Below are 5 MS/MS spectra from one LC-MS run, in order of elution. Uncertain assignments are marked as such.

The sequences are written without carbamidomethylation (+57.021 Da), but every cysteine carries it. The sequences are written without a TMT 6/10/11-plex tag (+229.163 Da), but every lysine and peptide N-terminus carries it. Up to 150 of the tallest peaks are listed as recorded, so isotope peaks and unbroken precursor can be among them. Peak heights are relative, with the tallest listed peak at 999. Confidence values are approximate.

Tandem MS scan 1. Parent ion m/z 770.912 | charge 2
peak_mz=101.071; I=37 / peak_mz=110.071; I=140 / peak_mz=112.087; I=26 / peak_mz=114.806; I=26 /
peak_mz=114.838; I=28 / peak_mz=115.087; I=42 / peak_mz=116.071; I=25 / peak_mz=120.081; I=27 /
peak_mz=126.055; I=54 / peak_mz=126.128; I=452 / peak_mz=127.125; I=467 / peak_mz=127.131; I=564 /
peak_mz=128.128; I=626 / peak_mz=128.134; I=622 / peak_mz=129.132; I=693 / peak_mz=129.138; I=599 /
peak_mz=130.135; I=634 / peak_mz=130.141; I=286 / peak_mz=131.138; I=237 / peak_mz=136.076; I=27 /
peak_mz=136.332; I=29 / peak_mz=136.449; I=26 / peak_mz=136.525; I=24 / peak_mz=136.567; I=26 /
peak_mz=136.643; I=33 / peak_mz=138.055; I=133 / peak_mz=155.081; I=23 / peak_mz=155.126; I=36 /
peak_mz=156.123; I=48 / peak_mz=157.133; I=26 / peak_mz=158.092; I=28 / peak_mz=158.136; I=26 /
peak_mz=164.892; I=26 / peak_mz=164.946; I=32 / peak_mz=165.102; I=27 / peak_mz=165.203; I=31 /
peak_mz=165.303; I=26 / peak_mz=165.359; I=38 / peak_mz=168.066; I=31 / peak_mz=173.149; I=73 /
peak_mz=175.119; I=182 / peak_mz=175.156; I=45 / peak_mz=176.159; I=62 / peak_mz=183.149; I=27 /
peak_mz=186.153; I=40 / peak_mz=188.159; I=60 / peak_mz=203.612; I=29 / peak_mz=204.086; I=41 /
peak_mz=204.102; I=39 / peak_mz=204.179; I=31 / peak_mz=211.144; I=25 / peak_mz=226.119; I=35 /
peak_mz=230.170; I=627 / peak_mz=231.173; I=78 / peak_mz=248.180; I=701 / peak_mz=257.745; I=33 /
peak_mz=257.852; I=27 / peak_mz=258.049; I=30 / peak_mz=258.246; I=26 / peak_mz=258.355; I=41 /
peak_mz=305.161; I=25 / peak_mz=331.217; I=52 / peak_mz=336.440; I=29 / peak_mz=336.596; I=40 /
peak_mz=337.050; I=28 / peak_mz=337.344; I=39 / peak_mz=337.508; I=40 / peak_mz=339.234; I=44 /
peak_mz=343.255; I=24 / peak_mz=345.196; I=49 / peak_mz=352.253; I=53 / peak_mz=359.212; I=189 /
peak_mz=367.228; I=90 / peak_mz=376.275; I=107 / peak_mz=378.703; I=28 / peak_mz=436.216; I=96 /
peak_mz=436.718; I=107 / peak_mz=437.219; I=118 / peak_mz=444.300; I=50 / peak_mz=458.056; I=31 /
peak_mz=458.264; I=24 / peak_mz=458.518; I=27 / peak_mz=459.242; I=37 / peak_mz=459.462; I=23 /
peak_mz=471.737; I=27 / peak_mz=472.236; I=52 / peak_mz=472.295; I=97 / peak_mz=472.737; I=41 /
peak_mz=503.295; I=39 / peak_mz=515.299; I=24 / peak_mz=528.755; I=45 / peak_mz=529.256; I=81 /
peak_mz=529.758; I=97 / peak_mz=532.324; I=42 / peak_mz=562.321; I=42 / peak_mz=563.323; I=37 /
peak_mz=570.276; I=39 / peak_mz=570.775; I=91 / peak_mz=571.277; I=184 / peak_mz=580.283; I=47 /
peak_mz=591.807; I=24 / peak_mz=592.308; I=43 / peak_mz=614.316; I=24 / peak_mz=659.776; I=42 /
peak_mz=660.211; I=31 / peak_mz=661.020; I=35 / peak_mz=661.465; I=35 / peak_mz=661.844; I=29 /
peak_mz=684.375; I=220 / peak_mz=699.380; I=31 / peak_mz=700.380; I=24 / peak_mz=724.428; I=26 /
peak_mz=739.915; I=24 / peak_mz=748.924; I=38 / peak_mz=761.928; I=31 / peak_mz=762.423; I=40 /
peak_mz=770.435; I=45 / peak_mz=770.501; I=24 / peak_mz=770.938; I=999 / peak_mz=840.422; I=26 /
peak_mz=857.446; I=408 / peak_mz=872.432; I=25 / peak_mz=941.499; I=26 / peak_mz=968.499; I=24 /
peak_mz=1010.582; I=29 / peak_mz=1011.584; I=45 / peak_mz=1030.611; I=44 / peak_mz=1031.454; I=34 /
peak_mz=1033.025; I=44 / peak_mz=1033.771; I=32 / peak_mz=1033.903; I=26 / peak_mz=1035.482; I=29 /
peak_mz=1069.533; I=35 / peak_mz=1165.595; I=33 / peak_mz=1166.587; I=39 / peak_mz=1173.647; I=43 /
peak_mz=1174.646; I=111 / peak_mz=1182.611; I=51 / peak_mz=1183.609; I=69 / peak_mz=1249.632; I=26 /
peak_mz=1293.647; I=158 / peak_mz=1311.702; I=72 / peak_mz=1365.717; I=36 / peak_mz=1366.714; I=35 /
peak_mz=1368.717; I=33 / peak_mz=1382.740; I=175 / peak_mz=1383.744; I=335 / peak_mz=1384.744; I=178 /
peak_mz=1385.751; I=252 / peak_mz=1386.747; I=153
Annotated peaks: 175.119: y1 +R | 503.295: y4 +SIQ | 857.446: y7 +PQE | 1069.533: y9 +PD | 1182.611: y10 +L | 591.807: y10^2 | 359.212: b1 +E | 472.295: b2 +L | 684.375: b4 +PD | 158.092: y1-17 | 840.422: y7-17 | 331.217: a1 | 444.300: a2 | 101.071: imm(Q) | 112.087: imm(R-17) | 230.170: cleaved tag | 126.128: reporter ion | 127.125: reporter ion | 127.131: reporter ion | 128.128: reporter ion | 128.134: reporter ion | 129.132: reporter ion | 129.138: reporter ion | 130.135: reporter ion | 130.141: reporter ion | 131.138: reporter ion | 231.173: cleaved tag+i | 1183.609: y10+i
Interpretation: ELPDPQESIQR 55%

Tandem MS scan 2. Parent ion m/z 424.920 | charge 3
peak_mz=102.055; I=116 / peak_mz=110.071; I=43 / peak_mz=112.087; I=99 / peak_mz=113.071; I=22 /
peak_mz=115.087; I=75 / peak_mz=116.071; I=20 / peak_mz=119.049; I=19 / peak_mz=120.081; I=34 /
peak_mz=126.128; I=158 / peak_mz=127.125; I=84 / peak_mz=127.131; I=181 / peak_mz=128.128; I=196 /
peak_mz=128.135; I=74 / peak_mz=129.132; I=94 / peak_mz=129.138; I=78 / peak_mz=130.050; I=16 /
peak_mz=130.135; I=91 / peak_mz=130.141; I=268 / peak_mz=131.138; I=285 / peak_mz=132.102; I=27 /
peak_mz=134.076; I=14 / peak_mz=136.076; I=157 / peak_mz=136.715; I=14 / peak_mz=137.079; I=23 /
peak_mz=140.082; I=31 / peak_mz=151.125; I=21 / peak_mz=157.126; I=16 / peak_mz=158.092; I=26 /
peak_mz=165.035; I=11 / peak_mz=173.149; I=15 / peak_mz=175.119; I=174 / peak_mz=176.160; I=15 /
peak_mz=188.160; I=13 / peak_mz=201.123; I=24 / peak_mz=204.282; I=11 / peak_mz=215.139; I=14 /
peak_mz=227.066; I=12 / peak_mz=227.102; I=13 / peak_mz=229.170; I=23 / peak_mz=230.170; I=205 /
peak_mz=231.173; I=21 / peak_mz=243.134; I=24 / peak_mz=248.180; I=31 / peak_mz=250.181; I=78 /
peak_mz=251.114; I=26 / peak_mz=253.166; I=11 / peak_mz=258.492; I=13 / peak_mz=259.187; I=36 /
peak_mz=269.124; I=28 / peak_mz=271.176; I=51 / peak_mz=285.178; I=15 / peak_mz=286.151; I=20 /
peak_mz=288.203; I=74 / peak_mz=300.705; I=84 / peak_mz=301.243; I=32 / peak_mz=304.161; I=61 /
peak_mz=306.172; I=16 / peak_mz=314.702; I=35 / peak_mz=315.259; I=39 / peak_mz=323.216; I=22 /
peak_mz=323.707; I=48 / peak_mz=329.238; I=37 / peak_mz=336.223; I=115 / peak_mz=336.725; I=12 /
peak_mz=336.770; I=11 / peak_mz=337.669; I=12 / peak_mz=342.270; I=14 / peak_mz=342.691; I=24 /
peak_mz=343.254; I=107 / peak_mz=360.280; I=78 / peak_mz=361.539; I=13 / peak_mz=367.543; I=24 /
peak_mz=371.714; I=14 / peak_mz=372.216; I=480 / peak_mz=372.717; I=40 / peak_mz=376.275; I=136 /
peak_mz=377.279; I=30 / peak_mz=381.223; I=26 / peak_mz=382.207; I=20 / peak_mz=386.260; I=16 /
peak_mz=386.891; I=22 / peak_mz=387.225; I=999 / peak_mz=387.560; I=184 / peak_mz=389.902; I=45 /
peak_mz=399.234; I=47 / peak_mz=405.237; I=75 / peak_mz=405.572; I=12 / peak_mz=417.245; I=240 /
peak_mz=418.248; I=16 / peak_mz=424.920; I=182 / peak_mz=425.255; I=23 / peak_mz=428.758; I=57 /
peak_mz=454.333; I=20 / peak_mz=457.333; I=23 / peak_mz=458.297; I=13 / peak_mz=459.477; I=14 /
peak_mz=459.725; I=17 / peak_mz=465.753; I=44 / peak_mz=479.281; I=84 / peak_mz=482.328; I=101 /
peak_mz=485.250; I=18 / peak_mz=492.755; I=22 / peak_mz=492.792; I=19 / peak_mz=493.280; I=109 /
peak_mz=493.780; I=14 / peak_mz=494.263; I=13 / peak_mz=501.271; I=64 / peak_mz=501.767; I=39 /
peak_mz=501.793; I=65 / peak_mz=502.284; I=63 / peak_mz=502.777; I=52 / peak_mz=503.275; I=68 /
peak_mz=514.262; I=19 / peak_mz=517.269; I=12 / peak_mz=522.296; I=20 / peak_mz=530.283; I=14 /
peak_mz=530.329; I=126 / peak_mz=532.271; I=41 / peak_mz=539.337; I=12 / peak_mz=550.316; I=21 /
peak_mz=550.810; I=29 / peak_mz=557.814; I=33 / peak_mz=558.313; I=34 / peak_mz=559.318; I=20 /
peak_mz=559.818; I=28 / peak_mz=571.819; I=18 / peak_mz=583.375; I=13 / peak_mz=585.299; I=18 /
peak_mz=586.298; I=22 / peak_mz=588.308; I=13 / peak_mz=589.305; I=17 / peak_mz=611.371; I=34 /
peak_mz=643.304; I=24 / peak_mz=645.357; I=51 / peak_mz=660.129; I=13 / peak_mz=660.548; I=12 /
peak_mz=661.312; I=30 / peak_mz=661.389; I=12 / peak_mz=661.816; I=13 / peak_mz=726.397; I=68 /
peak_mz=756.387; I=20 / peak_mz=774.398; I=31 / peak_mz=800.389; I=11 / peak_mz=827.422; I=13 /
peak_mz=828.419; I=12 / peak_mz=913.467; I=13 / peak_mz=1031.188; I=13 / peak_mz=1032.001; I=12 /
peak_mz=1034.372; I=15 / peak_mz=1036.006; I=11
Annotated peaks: 175.119: y1 +R | 304.161: y2 +E | 417.245: y3 +I | 532.271: y4 +D | 645.357: y5 +L | 774.398: y6 +E | 465.753: y7^2 +R | 343.254: b1 +L | 250.181: b2^2 +R | 314.702: b3^2 +E | 428.758: b5^2 +LD | 158.092: y1-17 | 286.151: y2-18 | 399.234: y3-18 | 514.262: y4-18 | 756.387: y6-18 | 913.467: y7-17 | 482.328: b2-17 | 611.371: b3-17 | 315.259: a1 | 424.920: precursor^3 | 102.055: imm(E) | 112.087: imm(R-17) | 230.170: cleaved tag | 126.128: reporter ion | 127.125: reporter ion | 127.131: reporter ion | 128.128: reporter ion | 128.135: reporter ion | 129.132: reporter ion | 129.138: reporter ion | 130.135: reporter ion | 130.141: reporter ion | 131.138: reporter ion | 231.173: cleaved tag+i | 418.248: y3+i | 425.255: precursor^3+i
Interpretation: LRELDIER 98%
Calculated mass: 1271.7400 Da | Organism: Mus musculus

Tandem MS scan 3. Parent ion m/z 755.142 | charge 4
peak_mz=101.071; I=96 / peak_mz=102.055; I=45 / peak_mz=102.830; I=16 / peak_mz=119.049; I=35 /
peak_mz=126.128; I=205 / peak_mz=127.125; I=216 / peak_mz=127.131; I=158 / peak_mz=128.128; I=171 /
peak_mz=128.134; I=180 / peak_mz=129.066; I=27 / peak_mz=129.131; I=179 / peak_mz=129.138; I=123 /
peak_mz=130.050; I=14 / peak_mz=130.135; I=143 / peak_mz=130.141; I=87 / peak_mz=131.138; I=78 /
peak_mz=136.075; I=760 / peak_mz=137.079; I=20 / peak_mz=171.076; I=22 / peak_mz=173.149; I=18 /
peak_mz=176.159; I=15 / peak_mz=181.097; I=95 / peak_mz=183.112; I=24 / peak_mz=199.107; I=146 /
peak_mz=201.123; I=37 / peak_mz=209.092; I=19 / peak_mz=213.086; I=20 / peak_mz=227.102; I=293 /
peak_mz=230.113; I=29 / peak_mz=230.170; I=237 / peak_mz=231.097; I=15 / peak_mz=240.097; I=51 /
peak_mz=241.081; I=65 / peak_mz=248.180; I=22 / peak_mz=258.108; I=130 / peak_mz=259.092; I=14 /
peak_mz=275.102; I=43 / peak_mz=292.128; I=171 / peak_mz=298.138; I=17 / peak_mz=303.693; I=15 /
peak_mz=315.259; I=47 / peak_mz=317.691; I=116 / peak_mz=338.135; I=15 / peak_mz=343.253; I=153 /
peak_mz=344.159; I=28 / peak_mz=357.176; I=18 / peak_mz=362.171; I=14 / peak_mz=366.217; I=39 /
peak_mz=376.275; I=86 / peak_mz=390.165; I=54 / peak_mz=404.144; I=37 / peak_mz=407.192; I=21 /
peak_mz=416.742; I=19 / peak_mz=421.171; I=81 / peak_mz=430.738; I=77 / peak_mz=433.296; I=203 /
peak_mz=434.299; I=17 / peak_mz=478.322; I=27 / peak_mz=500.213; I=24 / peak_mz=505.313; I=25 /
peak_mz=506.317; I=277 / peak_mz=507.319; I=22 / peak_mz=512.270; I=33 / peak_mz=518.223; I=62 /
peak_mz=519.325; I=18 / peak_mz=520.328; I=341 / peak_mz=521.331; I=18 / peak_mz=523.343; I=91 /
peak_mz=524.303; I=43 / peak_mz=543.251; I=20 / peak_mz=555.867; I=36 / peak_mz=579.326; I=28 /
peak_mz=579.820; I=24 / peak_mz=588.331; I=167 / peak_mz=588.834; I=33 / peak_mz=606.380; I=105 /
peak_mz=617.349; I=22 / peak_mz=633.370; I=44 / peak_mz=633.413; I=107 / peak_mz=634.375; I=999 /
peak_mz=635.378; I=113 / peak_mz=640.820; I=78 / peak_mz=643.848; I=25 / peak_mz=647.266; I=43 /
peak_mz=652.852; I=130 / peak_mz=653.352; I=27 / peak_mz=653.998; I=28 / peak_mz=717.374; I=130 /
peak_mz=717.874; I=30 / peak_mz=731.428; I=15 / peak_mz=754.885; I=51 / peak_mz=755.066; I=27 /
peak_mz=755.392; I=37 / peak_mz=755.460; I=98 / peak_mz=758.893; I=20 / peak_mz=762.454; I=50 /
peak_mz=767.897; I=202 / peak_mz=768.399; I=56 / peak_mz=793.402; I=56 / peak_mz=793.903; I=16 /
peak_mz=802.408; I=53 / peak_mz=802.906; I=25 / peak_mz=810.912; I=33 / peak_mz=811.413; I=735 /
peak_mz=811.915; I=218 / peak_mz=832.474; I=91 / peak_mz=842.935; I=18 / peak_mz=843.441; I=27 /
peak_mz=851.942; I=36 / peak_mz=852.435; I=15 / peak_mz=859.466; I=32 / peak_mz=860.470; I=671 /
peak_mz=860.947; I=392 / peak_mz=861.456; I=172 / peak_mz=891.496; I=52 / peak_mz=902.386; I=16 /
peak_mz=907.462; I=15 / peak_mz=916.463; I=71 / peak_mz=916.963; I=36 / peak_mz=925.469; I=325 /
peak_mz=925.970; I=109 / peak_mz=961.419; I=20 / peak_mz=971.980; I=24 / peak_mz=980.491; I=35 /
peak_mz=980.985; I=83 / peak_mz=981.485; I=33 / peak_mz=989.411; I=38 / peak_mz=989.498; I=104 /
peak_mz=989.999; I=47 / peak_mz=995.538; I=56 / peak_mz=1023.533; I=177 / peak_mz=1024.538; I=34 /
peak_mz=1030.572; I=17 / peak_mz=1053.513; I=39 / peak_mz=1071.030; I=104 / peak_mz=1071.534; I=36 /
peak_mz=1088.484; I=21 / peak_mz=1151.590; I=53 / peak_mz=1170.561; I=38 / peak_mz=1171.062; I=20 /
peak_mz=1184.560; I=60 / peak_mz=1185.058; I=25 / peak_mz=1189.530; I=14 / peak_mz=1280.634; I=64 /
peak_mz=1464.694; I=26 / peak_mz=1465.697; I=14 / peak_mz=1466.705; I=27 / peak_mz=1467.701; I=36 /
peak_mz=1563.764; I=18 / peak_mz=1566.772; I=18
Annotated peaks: nothing assigned
Interpretation: none found

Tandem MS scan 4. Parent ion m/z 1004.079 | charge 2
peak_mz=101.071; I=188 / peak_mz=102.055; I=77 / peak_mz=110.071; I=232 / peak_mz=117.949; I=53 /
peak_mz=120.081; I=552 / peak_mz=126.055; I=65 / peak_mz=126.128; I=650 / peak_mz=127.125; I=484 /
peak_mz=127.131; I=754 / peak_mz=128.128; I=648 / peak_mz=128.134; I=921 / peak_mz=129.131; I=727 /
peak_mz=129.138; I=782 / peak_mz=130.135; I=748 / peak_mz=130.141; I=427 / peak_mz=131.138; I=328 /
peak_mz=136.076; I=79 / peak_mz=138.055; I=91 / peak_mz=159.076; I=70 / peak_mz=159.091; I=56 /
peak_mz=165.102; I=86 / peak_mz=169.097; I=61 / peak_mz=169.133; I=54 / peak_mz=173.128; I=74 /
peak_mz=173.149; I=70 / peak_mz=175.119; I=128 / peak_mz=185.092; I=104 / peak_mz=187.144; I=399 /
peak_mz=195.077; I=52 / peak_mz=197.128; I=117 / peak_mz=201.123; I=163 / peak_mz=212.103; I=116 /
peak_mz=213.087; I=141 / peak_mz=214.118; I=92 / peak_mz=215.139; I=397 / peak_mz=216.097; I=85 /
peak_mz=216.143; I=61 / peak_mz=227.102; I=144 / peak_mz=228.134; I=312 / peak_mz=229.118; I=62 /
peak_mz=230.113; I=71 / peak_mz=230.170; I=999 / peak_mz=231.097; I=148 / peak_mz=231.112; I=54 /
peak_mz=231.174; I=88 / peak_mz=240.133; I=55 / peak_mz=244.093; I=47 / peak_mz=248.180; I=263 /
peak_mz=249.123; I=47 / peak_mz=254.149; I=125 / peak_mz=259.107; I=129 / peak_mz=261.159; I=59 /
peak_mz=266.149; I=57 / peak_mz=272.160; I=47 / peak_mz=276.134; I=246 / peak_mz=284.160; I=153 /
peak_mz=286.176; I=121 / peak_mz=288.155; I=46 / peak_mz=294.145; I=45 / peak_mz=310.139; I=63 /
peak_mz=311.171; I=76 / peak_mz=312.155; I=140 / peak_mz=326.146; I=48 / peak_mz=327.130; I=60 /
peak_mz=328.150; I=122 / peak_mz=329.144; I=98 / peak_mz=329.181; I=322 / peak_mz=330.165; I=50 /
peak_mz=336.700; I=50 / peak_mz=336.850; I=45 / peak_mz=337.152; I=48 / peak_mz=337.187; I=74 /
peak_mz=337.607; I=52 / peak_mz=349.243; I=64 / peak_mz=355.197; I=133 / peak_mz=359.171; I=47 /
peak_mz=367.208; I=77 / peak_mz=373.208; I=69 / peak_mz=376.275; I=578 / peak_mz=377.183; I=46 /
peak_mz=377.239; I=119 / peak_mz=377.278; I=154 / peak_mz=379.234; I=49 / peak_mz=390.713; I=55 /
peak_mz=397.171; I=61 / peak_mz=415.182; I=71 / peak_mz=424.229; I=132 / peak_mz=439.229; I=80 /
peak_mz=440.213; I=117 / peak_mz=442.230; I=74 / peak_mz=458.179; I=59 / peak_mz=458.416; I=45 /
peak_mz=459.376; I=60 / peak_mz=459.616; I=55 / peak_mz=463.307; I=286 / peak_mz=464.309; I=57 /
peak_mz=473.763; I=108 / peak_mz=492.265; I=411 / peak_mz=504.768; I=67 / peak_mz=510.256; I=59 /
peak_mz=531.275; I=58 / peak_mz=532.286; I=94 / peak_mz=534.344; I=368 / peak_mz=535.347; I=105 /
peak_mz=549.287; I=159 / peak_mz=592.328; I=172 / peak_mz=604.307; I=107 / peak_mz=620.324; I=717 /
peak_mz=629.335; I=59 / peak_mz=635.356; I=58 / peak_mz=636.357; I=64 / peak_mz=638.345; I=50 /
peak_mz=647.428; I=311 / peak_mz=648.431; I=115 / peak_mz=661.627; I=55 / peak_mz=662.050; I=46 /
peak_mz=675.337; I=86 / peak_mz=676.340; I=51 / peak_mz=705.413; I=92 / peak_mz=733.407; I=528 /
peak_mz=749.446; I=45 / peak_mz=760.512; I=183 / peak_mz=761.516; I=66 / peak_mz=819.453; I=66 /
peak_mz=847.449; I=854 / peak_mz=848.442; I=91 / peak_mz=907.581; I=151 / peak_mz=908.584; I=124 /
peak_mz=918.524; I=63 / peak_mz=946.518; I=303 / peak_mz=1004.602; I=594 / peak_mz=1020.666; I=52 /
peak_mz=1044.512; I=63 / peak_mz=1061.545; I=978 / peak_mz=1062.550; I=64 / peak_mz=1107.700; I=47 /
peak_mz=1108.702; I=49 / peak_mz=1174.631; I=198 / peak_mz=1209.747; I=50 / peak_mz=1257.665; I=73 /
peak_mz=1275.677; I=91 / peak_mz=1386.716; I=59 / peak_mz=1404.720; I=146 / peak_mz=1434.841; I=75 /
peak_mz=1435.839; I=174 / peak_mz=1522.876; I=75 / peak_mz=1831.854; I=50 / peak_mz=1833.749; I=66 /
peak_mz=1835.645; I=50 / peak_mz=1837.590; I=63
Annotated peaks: nothing assigned
Interpretation: not identified

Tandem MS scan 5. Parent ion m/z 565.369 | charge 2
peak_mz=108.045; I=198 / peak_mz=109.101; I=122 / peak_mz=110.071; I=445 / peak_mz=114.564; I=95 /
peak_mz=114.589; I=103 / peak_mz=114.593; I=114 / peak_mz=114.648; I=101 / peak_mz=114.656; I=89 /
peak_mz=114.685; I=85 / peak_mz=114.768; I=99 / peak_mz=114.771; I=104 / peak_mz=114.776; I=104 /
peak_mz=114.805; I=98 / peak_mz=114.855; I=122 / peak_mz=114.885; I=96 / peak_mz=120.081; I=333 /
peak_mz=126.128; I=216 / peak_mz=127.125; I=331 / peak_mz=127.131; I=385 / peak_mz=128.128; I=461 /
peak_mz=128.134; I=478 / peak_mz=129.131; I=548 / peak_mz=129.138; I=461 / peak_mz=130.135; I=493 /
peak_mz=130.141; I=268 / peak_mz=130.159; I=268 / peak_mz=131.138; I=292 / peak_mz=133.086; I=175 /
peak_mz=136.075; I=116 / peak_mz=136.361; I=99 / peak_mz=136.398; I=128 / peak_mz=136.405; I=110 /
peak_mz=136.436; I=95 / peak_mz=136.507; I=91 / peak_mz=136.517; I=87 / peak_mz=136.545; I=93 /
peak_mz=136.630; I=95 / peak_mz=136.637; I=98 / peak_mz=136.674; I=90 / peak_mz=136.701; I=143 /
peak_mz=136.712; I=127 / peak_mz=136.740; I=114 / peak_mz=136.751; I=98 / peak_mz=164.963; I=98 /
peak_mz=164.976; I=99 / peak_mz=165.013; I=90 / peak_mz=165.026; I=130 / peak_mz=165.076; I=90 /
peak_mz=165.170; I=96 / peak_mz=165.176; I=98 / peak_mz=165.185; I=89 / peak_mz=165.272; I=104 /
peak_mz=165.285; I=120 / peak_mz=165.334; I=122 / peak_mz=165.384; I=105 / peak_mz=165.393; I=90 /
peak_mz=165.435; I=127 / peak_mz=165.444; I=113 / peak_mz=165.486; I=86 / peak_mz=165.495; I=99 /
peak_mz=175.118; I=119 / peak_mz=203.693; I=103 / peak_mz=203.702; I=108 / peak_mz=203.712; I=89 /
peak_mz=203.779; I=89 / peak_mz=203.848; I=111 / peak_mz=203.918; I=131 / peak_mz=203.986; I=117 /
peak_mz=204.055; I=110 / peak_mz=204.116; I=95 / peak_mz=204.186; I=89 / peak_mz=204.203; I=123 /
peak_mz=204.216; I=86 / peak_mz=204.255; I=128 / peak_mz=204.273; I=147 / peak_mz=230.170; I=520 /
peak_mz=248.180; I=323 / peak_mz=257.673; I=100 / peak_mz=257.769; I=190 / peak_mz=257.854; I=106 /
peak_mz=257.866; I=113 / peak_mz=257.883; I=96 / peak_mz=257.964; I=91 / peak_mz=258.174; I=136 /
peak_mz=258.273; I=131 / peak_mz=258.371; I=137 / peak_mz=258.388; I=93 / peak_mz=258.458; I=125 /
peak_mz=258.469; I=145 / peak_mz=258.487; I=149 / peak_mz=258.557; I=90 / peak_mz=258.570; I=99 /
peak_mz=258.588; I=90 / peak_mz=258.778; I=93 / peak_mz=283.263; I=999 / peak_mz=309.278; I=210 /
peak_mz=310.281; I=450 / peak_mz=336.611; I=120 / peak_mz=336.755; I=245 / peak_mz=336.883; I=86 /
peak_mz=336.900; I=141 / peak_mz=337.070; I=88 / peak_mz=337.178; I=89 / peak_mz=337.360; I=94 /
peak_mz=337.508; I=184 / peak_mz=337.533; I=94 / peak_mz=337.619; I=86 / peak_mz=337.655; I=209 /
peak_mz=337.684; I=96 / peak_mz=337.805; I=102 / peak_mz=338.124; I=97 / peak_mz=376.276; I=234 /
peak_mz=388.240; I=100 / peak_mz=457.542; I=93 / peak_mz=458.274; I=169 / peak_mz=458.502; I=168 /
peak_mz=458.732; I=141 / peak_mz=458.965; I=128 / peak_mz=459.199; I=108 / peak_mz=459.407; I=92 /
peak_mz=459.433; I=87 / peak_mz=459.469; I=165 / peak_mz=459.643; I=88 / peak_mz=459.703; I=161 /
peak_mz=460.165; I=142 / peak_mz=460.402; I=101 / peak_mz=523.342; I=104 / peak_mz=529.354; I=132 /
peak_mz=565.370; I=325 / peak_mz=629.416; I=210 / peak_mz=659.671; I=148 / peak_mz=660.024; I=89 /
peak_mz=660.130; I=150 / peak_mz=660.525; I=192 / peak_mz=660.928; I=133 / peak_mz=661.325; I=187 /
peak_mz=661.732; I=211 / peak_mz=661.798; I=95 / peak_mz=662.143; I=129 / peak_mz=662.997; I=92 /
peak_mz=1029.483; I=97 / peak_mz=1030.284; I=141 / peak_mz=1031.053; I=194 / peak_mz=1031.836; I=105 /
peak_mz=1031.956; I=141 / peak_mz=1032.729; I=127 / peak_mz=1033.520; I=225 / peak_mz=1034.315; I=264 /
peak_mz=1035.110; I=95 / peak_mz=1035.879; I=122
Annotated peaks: nothing assigned
Interpretation: unknown

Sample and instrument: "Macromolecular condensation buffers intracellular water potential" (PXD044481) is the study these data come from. Origin (species): Mus musculus. Experimental condition: material: primary lung fibroblasts; tmt channels: control, hypoosmotic, hyperosmotic, low temperature, high temperature (duplicates) mixed in one run. The digestion used trypsin. Fragment spectra were generated by HCD and measured on Q Exactive.